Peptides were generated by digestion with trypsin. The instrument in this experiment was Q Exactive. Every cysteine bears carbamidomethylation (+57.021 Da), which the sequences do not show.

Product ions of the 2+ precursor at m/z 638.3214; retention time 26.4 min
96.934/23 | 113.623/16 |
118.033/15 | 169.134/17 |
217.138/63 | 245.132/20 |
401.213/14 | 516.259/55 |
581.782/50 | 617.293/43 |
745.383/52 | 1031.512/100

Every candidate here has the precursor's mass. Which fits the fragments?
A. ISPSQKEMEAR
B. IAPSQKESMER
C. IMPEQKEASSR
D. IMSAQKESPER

D, IMSAQKESPER. b and y ions matched in the spectrum: 1 for A, 1 for B, 4 for C and 7 for D.

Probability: 0.99
Peak identities:
- 1031.51: y9
- 217.14: a2
- 516.26: y9²⁺
- 745.38: y6
- 581.78: y10²⁺
- 617.29: y5
- 245.13: b2
- 401.21: y3